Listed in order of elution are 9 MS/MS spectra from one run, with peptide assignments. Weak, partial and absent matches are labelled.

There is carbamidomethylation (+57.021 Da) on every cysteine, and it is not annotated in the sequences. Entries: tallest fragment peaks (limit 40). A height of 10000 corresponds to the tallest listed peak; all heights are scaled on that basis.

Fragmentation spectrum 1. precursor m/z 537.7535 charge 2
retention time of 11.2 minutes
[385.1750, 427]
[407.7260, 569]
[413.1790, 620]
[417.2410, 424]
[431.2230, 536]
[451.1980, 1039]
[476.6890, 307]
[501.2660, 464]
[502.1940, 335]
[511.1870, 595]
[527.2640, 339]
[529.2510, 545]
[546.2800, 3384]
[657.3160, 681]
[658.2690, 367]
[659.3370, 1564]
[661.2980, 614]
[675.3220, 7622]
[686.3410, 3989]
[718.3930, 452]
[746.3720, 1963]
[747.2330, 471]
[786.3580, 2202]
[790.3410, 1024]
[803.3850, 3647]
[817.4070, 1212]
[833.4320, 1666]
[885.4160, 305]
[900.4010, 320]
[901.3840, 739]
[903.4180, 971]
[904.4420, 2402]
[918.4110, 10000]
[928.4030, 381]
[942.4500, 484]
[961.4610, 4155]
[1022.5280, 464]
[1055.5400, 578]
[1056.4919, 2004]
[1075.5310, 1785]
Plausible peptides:
* GVDQEEIER 0.98
Mods: none; Matched intensity: 50%; Cleavages seen: 6 of 8
Ion assignments: 918.4110 [y7], 675.3220 [y5], 803.3850 [y6], 546.2800 [y4], 786.3580 [y6-NH3], 451.1980 [y7-NH3^2], 901.3840 [y7-NH3], 657.3160 [y5-H2O], 529.2510 [precursor-NH3^2], 417.2410 [y3], 658.2690 [b6], 900.4010 [b8]
Probably mixed in: TALECAPDAK (2+, m/z 538.25): 501.2660 [y5], 661.2980 [y6], 790.3410 [y7], 903.4180 [y8]

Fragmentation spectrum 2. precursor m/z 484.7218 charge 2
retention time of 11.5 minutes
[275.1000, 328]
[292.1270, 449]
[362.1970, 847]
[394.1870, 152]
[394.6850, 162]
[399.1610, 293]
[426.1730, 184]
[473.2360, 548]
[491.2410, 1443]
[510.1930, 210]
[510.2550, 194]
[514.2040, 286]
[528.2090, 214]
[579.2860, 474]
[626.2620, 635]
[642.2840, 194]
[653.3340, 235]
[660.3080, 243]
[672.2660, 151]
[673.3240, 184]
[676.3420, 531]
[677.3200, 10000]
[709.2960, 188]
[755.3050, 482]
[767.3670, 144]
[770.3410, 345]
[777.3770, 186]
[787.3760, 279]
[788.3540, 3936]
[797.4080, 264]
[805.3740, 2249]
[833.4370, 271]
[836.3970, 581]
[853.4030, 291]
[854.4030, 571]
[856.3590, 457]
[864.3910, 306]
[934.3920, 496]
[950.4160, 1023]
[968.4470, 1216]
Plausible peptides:
* YQWETNK 0.85
Mods: none; Matched intensity: 65%; Cleavages seen: 4 of 6
Ion assignments: 677.3200 [y5], 788.3540 [y6-NH3], 805.3740 [y6], 491.2410 [y4], 362.1970 [y3], 473.2360 [y4-H2O], 292.1270 [b2], 275.1000 [b2-NH3], 787.3760 [y6-H2O], 394.6850 [y6-NH3^2], 394.1870 [y6-H2O^2]

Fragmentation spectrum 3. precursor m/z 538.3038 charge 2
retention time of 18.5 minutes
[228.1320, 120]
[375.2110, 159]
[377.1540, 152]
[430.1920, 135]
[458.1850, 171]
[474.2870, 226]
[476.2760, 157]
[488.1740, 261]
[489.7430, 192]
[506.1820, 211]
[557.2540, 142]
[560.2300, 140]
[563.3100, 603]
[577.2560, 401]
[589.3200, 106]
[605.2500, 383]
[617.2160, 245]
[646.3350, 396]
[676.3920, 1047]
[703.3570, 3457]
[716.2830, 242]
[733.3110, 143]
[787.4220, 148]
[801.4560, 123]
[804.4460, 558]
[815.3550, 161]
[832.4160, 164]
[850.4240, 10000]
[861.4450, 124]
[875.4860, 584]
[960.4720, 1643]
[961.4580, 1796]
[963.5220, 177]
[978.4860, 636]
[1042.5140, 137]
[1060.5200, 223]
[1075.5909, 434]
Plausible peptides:
* LSAQLSTISR 0.90
Mods: none; Matched intensity: 12%; Cleavages seen: 5 of 9
Ion assignments: 676.3920 [y6], 563.3100 [y5], 875.4860 [y8], 804.4460 [y7], 476.2760 [y4], 787.4220 [y7-NH3]
Probably mixed in: VQFGGDEVVK (2+, m/z 539.27): 228.1320 [b2], 474.2870 [y4], 646.3350 [y6], 703.3570 [y7], 733.3110 [b7], 850.4240 [y8], 978.4860 [y9]

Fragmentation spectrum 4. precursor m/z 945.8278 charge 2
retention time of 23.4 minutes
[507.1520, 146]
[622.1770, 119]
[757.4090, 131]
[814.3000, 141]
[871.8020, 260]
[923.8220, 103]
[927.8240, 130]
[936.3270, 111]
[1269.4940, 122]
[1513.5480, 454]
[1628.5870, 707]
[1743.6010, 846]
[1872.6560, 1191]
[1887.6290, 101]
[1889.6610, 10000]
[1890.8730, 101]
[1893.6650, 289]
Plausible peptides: unidentified

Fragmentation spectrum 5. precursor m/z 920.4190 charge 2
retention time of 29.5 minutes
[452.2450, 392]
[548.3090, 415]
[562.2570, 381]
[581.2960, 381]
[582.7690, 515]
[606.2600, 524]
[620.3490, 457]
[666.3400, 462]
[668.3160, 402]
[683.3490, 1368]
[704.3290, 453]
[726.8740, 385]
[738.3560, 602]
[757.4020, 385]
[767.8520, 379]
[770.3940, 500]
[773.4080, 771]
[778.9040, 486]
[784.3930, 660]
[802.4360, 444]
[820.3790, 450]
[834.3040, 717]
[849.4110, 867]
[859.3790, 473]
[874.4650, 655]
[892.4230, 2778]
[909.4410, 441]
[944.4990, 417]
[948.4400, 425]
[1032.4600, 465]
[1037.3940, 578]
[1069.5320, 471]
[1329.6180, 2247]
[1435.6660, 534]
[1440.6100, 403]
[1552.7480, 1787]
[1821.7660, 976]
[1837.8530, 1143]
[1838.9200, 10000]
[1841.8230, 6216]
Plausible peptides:
* ISVTSMDDVSLEEEGTK 0.55
Ion assignments: 892.4230 [y8], 820.3790 [y15^2], 948.4400 [b9]

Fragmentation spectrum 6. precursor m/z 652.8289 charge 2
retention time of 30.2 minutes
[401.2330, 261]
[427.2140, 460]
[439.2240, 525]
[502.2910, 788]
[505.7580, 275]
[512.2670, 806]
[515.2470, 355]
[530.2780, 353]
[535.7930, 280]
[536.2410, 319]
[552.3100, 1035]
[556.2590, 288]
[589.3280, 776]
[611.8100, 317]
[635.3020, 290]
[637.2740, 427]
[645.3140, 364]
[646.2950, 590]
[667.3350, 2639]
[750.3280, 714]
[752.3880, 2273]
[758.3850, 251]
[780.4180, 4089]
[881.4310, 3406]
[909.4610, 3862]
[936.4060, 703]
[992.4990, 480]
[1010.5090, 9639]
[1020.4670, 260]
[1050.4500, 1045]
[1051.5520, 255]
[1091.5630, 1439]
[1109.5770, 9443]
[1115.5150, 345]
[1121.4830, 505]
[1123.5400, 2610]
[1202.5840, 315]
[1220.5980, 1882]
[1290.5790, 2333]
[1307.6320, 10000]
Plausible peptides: no peptide assigned

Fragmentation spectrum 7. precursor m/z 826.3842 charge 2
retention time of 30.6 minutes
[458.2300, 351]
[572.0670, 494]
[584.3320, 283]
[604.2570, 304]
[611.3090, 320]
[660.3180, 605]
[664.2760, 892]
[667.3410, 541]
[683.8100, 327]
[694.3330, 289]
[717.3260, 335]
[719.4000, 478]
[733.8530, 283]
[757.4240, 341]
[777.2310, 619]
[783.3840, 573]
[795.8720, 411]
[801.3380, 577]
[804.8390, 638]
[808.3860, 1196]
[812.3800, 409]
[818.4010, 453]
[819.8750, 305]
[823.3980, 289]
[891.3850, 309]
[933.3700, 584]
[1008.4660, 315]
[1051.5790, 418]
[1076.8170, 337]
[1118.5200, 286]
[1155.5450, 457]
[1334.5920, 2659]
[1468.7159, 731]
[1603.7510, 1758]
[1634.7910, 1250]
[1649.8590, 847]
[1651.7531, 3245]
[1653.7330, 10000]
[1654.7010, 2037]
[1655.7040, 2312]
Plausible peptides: unassigned

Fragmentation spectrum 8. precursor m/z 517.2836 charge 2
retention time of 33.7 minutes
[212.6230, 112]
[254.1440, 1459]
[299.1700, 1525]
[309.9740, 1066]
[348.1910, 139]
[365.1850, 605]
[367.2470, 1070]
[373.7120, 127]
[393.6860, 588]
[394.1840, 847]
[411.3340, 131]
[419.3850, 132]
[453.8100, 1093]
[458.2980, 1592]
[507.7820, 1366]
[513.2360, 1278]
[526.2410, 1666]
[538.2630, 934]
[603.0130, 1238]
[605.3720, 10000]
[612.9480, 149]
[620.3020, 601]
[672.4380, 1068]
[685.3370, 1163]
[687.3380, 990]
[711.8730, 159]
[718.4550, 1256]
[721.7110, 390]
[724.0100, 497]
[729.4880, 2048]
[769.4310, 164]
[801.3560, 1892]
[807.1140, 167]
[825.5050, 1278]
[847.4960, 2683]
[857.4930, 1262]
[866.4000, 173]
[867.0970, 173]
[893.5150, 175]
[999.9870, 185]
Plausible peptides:
* ADEIGFLLR 0.60
Ion assignments: 605.3720 [y5], 847.4960 [y7], 718.4550 [y6]

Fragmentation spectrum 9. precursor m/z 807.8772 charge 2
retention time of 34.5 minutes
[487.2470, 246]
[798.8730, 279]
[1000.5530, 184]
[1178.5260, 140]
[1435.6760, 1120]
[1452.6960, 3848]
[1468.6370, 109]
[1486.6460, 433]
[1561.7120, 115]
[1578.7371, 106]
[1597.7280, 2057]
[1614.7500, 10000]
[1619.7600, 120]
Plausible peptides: no peptide assigned

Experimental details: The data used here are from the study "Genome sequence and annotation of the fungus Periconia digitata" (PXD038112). The sample originates from Periconia digitata. Sample conditions: strain: Y3 (CNCM I-4278); material: mycelium. Digest: trypsin. The instrument was timsTOF Pro.